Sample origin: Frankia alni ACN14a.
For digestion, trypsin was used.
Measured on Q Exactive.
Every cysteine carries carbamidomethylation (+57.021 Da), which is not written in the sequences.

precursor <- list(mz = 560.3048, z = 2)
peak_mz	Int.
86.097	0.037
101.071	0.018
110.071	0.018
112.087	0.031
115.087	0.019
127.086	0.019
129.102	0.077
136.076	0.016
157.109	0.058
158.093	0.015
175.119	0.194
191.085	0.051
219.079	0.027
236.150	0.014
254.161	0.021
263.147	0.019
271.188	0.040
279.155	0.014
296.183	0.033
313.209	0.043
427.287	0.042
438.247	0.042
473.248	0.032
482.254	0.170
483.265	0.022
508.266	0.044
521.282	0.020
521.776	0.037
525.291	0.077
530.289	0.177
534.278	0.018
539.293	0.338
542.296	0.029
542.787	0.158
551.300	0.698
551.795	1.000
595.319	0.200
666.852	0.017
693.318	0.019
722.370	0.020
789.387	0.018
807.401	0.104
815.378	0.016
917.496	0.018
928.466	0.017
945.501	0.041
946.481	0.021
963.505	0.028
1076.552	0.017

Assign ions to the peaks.
- y1 +R, 175.119
- y5, 595.319
- y7 +PD, 807.401
- y8 +R, 963.505
- y8(2+), 482.254
- b2 +RR, 313.209
- b4 +PD, 525.291
- b4(2+), 263.147
- b8(2+), 473.248
- y1-18, 157.109
- y1-17, 158.093
- y6-17, 693.318
- y7-18, 789.387
- y8-17, 946.481
- b2-17, 296.183
- b4-17, 508.266
- b7-17, 815.378
- b8-17, 928.466
- parent-18(2+), 551.300
- parent-17(2+), 551.795
- int RP, 254.161
- Imm-L/I, 86.097
- Imm-R-17, 112.087
- Imm-Y, 136.076

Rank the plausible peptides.
  RRPDGSYIR 0.99

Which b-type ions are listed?
b2, b4 and b8.